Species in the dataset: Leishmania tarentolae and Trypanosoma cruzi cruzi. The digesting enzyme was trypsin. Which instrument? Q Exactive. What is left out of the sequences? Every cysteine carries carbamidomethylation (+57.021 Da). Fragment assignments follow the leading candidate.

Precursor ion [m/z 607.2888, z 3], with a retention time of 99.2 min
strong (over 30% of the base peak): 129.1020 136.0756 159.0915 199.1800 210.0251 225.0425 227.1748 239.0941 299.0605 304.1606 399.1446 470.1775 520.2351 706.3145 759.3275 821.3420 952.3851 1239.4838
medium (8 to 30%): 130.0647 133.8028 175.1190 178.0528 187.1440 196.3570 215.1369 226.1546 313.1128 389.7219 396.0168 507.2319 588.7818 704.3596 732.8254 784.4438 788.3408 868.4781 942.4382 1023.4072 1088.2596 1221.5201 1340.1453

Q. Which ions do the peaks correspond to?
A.
| m/z | ion |
|---|---|
| 175.1190 | y1 |
| 304.1606 | y2 |
| 520.2351 | y4 |
| 706.3145 | y5 |
| 821.3420 | y6 |
| 952.3851 | y7 |
| 1023.4072 | y8 |
| 1239.4838 | y10 |
| 732.8254 | y12++ |
| 227.1748 | b2 |
| 868.4781 | b8 |
| 788.3408 | y13-H2O++ |
| 199.1800 | a2 |
| 226.1546 | int. PK |
| 159.0915 | immonium W |

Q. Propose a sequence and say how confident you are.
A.
- LLEPKTDAMDWTDER (very high)

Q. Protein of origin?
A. Present in the outer mitochondrial membrane proteome 37 (C3747_26g219, A0A2V2X772, Trypanosoma cruzi), residues 524 to 538.

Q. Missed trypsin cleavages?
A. n = 1; after K5.